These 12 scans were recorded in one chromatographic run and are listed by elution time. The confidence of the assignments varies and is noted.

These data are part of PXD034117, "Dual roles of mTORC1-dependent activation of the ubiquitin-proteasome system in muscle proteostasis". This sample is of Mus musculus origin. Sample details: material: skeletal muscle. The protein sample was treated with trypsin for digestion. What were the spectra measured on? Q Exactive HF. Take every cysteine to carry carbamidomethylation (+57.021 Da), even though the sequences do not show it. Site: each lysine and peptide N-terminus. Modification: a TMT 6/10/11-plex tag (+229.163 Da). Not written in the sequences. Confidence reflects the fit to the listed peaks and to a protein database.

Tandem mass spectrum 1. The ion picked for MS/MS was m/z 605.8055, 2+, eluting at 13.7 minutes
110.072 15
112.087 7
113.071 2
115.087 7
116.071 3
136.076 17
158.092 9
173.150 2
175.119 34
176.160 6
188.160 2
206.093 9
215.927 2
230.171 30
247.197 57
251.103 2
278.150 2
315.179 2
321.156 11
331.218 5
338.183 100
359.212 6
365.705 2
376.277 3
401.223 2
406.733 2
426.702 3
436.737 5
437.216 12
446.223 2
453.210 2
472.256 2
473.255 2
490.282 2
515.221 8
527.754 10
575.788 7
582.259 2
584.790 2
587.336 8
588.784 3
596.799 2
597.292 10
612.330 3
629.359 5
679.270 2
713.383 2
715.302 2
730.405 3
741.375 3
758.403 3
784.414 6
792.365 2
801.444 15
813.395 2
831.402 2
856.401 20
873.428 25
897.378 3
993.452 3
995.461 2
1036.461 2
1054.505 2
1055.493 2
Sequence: ENREDYR
Probability correct: 95%
Other candidates: none close
Modifications: only the fixed ones | Calculated monoisotopic mass: 1209.5941 Da | Explained intensity: 60%
Matched peaks: y2 338.183, y1 175.119, intact tag 230.171, b5 873.428, b5-17 856.401, imm. Y 136.076, b5(2+) 437.216, y2-17 321.156, parent-17(2+) 597.292, y1-17 158.092, internal NRED 515.221, imm. R-17 112.087, b1 359.212, a1 331.218, b3 629.359, y6(2+) 426.702, a4 730.405, b4 758.403, b4-17 741.375, b3-17 612.330, b2 473.255, parent-18(2+) 596.799, y3 453.210

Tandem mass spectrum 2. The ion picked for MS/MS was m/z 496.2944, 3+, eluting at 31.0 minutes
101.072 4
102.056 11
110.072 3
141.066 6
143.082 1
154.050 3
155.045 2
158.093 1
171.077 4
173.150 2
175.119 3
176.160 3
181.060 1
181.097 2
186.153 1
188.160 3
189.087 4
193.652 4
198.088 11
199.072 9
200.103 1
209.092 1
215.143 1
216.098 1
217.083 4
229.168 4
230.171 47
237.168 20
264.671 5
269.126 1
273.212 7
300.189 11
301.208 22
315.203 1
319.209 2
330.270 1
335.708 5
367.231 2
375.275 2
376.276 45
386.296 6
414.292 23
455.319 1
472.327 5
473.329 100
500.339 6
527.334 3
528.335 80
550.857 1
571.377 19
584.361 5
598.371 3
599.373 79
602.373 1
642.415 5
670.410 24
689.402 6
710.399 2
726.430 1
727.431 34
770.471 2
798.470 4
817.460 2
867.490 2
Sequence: AINAAGASEPK
Probability correct: 99%
Other candidates: none close
Modifications: only the fixed ones | Calculated monoisotopic mass: 1485.8557 Da | Explained intensity: 87%
Matched peaks: y2 473.329, b3 528.335, b4 599.373, intact tag 230.171, y1 376.276, b6 727.431, b5 670.410, b2 414.292, b1 301.208, y2(2+) 237.168, a4 571.377, internal GAS-18 198.088, imm. E 102.056, internal SE-18 199.072, a1 273.212, a2 386.296, a3 500.339, y4 689.402, y3-18 584.361, a5 642.415, b7 798.470, internal SE 217.083, internal SE-28 189.087, b6-17 710.399, b8-18 867.490, a7 770.471, y6 817.460, internal GAS 216.098, y3 602.373, internal AA 143.082, internal AAG 200.103, y2-18 455.319

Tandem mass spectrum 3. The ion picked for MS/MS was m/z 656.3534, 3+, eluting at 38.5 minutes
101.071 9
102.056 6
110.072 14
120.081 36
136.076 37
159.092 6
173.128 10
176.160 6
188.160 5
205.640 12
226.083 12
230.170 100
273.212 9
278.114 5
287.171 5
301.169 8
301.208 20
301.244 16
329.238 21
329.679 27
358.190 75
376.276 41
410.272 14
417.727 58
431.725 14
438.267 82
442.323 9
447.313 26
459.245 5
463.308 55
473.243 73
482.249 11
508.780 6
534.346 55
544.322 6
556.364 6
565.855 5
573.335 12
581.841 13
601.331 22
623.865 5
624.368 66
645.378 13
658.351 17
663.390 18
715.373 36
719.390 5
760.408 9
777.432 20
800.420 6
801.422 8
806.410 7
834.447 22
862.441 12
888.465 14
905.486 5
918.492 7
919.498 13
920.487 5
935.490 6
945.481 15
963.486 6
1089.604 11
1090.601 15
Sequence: AHYGGFTVQNEASK
Probability correct: 99%
Other candidates: none close
Modifications: only the fixed ones | Calculated monoisotopic mass: 1966.0314 Da | Explained intensity: 71%
Matched peaks: intact tag 230.170, b2 438.267, b5(2+) 358.190, b7-18(2+) 473.243, y2 463.308, y3 534.346, y1 376.276, imm. Y 136.076, b5 715.373, imm. F 120.081, b4(2+) 329.679, b3 601.331, a6 834.447, y5 777.432, b1 301.208, y4 663.390, b4 658.351, b7-18 945.481, b6(2+) 431.725, y6-17 888.465, a2 410.272, imm. H 110.072, y4-18 645.378, b6 862.441, a3 573.335, b7(2+) 482.249, imm. Q 101.071, a1 273.212, y5-17 760.408, b3(2+) 301.169, imm. E 102.056, a7 935.490, b7 963.486, y6 905.486, internal YGG 278.114

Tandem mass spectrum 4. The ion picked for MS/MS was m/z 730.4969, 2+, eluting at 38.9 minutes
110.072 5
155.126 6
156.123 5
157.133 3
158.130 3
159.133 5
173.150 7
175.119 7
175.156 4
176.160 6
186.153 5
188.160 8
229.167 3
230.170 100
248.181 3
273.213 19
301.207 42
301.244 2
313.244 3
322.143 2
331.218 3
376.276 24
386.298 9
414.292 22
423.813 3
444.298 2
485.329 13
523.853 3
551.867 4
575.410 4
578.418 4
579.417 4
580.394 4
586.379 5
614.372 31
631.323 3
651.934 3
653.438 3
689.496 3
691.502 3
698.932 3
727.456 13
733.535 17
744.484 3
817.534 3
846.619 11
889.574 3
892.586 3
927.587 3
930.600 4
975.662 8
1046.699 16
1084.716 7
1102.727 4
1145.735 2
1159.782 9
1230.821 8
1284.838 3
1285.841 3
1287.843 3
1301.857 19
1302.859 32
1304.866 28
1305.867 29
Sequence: AIAEIKK
Probability correct: 98%
Other candidates: none close
Modifications: only the fixed ones | Calculated monoisotopic mass: 1458.9742 Da | Explained intensity: 57%
Matched peaks: intact tag 230.170, b1 301.207, b4 614.372, y1 376.276, b2 414.292, a1 273.213, y2 733.535, y5 1046.699, b3 485.329, b5 727.456, y3 846.619, y6 1159.782, a2 386.298, y4 975.662, b6 1084.716, a4 586.379, y6(2+) 580.394, y5(2+) 523.853

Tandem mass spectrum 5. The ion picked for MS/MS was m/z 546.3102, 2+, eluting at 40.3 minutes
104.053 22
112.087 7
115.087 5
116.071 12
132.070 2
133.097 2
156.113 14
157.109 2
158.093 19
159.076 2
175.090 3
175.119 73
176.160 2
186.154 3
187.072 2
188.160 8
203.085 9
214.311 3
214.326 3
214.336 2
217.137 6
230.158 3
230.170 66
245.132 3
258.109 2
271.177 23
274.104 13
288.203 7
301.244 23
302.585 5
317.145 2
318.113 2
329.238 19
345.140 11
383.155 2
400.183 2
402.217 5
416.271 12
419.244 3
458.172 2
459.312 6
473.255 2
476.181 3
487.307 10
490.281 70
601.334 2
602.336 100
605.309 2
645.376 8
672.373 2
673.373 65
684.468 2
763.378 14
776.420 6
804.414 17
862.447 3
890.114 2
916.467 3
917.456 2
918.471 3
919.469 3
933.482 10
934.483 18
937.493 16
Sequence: VSADAMLR
Probability correct: 99%
Other candidates: none close
Modifications: only the fixed ones | Calculated monoisotopic mass: 1090.6008 Da | Explained intensity: 82%
Matched peaks: b4 602.336, y1 175.119, y4 490.281, intact tag 230.170, b5 673.373, a1 301.244, y2-17 271.177, imm. M 104.053, y1-17 158.093, b1 329.238, b6 804.414, y7 763.378, internal SAD 274.104, b2 416.271, internal SADA 345.140, b3 487.307, internal AM 203.085, a5 645.376, imm. R-17 112.087, y2 288.203, internal ML-28 217.137, a6 776.420, a3 459.312, y3-17 402.217, internal ML 245.132, y3 419.244, internal AM-28 175.090, internal SA 159.076, y4-17 473.255, y1-18 157.109, internal AD 187.072, y5 605.309, internal ADA 258.109, internal DAM 318.113

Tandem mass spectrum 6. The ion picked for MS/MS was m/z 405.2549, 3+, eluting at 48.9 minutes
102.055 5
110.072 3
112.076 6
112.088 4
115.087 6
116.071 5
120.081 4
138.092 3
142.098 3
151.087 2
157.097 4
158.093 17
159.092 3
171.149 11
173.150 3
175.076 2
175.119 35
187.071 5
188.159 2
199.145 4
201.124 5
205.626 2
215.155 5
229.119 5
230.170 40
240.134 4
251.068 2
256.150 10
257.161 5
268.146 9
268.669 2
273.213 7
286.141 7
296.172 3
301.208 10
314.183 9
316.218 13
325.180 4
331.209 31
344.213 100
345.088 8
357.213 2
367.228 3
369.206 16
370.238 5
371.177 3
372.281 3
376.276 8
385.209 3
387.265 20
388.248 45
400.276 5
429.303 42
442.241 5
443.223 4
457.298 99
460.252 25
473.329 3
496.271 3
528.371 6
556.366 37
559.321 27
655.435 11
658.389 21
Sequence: NIVVVEGVR
Probability correct: 99%
Other candidates: none close
Modifications: only the fixed ones | Calculated monoisotopic mass: 1212.7393 Da | Explained intensity: 72%
Matched peaks: b1 344.213, b2 457.298, a2 429.303, intact tag 230.170, b3 556.366, y1 175.119, y3 331.209, y5 559.321, y4 460.252, y6 658.389, y1-17 158.093, a1 316.218, internal VV-28 171.149, b4 655.435, y3-17 314.183, internal VEG 286.141, a3 528.371, internal VE-28 201.124, y4-18 442.241, internal VE 229.119, internal EG 187.071, y2-17 257.161, imm. E 102.055, internal VV 199.145, y4-17 443.223, imm. R-17 112.088, internal GV 157.097, internal VVEG 385.209

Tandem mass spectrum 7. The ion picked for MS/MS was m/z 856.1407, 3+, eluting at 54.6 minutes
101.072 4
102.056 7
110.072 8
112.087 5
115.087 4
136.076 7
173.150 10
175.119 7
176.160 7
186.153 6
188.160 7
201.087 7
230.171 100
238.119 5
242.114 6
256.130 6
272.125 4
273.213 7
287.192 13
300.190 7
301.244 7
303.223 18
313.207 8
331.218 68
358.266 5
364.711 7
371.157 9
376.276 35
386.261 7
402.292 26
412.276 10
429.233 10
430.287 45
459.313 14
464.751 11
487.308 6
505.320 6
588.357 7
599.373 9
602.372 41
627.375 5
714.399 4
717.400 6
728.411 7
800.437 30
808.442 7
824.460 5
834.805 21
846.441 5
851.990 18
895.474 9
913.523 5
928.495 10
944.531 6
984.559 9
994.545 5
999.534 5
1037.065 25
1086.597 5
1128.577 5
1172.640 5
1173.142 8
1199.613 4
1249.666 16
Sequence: TVPTGDLALRPGTVSGYEM[Oxidation]K
Probability correct: 85%
Other candidates: something unlisted - 15%
Modifications: oxidation on M19 | Calculated monoisotopic mass: 2565.3878 Da | Explained intensity: 59%
Matched peaks: intact tag 230.171, b1 331.218, b2 430.287, y1 376.276, b6 800.437, a2 402.292, parent-64(3+) 834.805, a1 303.223, y10-64 1249.666, y2-64 459.313, b2-18 412.276, y6-64 895.474, b8 984.559, internal PTGD 371.157, imm. Y 136.076, imm. E 102.056, y5-64 808.442, y3-64 588.357, internal PTG 256.130, b7 913.523, y7-64 994.545, internal PTG-18 238.119, b10(2+) 627.375, imm. R-17 112.087, y1-18 358.266

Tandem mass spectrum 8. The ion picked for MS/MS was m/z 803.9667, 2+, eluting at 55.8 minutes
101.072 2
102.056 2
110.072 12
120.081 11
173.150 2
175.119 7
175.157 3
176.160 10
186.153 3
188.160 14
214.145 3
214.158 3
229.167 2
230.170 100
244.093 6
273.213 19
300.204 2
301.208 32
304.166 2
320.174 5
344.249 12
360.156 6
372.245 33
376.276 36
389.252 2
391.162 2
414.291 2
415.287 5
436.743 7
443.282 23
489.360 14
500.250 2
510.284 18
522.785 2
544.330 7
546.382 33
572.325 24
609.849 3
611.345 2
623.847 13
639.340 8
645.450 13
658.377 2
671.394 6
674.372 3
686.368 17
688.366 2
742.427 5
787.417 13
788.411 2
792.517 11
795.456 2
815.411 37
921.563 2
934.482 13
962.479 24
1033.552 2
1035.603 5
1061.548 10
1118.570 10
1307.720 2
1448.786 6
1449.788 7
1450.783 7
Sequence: AAAENEFVGLK
Probability correct: 99%
Other candidates: none close
Modifications: only the fixed ones | Calculated monoisotopic mass: 1605.9132 Da | Explained intensity: 75%
Matched peaks: intact tag 230.170, b6 815.411, y1 376.276, b2 372.245, y3 546.382, b1 301.208, b7 962.479, b4 572.325, b3 443.282, a1 273.213, b5 686.368, y2 489.360, y4 645.450, a6 787.417, a7 934.482, a2 344.249, y5 792.517, imm. F 120.081, b9 1118.570, b8 1061.548, a4 544.330, internal EN 244.093, a3 415.287, y7 1035.603, internal NEF 391.162, y6 921.563, internal FVG 304.166, a5 658.377, parent-17(2+) 795.456, imm. E 102.056, a8 1033.552

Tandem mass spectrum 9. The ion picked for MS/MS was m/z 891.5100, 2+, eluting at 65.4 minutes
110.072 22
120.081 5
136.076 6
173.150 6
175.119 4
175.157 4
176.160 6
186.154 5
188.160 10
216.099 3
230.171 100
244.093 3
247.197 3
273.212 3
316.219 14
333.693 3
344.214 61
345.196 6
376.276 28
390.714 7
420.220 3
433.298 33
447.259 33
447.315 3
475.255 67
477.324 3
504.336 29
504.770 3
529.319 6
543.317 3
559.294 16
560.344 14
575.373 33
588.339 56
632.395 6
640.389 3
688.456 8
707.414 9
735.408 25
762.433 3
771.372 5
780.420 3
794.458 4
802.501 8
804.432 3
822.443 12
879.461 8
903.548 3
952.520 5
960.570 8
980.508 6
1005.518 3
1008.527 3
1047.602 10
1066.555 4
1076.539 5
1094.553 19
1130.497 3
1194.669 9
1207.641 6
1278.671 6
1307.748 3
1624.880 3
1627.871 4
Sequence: NMLFSGTNIAAGK
Probability correct: 99%
Other candidates: none close
Modifications: only the fixed ones | Calculated monoisotopic mass: 1780.9911 Da | Explained intensity: 79%
Matched peaks: intact tag 230.171, b2 475.255, b1 344.214, b3 588.339, a2 447.259, y4 575.373, y2 433.298, y3 504.336, y1 376.276, b4 735.408, b8 1094.553, a3 560.344, a1 316.219, b5 822.443, y9 1047.602, y10 1194.669, a4 707.414, b6 879.461, y5 688.456, y6 802.501, y8 960.570, b9 1207.641, b7 980.508, b10 1278.671, a7 952.520, imm. F 120.081, b8-18 1076.539, a8 1066.555, y7 903.548, b5-18 804.432, internal TN 216.099, y11 1307.748
Probably co-isolated: LGEHNIDVLEGNEQFINAAK [z=3] - y2 447.315, b3 529.319, y4 632.395, b5 780.420, b7 1008.527

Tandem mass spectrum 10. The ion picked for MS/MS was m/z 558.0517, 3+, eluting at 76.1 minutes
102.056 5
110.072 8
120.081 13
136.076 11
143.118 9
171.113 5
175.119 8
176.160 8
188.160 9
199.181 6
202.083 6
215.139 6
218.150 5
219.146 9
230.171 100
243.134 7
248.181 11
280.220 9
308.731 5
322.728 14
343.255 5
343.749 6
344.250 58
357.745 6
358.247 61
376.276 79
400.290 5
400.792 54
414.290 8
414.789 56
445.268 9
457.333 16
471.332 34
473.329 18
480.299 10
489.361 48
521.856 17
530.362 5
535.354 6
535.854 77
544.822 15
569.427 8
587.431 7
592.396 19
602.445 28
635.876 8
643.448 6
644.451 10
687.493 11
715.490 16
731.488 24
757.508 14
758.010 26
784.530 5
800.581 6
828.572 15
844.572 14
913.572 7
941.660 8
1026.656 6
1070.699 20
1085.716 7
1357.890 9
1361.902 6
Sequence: KGALLELLK
Probability correct: 99%
Other candidates: none close
Modifications: only the fixed ones | Calculated monoisotopic mass: 1671.1267 Da | Explained intensity: 60%
Matched peaks: intact tag 230.171, y1 376.276, b6(2+) 535.854, b3(2+) 358.247, b4(2+) 414.789, y2 489.361, b5(2+) 471.332, y3 602.445, y4 731.488, b6 1070.699, b7(2+) 592.396, b3 715.490, b4 828.572, b2(2+) 322.728, y5 844.572, a3 687.493, b2 644.451, b5 941.660, b1 587.431, internal LE 243.134, y8 1085.716, a4 800.581, internal LE-28 215.139, imm. E 102.056

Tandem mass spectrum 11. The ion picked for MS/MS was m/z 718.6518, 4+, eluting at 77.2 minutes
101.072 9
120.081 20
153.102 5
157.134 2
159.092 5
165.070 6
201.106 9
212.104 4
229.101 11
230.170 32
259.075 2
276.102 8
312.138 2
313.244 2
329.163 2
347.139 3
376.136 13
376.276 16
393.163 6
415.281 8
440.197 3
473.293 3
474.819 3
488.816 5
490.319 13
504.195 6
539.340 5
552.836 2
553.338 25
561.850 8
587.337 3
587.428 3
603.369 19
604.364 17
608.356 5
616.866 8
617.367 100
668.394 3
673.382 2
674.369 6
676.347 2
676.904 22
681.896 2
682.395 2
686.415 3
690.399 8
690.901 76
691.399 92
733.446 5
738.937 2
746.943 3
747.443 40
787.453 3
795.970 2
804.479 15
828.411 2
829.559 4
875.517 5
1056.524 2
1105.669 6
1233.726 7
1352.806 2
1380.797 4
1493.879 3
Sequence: KIEFEQFLPM[Oxidation]MQAISNNK
Probability correct: 55%
Other candidates: KIEFEQFLPMM[Oxidation]QAISNNK - 45%
Matched peaks (first sequence): b6(2+) 617.367, y4 691.399, b7(2+) 690.901, b8(2+) 747.443, intact tag 230.170, b5(2+) 553.338, imm. F 120.081, y3 604.364, y1 376.276, y5 804.479, y2 490.319, internal PM[Oxidation]M 376.136, imm. Q 101.072, b3(2+) 415.281, b6 1233.726, internal PM[Oxidation]MQ 504.195, y4-17 674.369, b5 1105.669, b4(2+) 488.816, y6 875.517, b6-18(2+) 608.356, b7 1380.797, b3 829.559, b8 1493.879, b1 587.428, y5-17 787.453, y3-17 587.337, y2-17 473.293, b9(2+) 795.970, b7-17(2+) 682.395, y4-18 673.382, b7-18(2+) 681.896, b8-17(2+) 738.937, a7 1352.806

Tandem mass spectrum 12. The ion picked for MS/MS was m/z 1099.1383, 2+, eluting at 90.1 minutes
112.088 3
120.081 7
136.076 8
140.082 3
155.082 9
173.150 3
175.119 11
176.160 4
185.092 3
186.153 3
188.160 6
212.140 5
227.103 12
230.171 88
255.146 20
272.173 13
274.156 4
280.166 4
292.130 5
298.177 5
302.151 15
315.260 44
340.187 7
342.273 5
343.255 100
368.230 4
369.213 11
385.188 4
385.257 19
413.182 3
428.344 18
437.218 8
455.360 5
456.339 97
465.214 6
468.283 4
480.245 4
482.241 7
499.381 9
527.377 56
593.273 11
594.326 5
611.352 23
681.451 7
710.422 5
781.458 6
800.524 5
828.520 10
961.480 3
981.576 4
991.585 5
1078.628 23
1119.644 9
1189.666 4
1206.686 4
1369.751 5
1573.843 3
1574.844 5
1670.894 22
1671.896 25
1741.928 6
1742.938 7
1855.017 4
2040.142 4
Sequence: LLAPGFYQPSLAVPELPR
Probability correct: 99%
Other candidates: none close
Modifications: only the fixed ones | Calculated monoisotopic mass: 2196.2510 Da | Explained intensity: 92%
Matched peaks: b1 343.255, b2 456.339, intact tag 230.171, b3 527.377, a1 315.260, y15 isotope 1671.896, y5 611.352, y10 1078.628, y15 1670.894, y2-17 255.146, y3 385.257, a2 428.344, internal PGF 302.151, y2 272.173, internal PE 227.103, internal PSLA 369.213, internal PGFYQ 593.273, y1 175.119, b6 828.520, a3 499.381, internal PG 155.082, b8 1119.644, imm. Y 136.076, internal PEL 340.187, y16 isotope 1742.938, b5 681.451, imm. F 120.081, internal PGFY 465.214, y16 1741.928, y7 781.458, y12 1369.751, internal YQ 292.130, a6 800.524, y5-17 594.326, y14 isotope 1574.844, b7 991.585, internal PSL 298.177, y6 710.422, y3-17 368.230, y11-17 1189.666, y17 1855.017, y9 981.576, y11 1206.686, internal PSL-18 280.166, internal PSLAV 468.283, imm. R-17 112.088, y14 1573.843, internal PS 185.092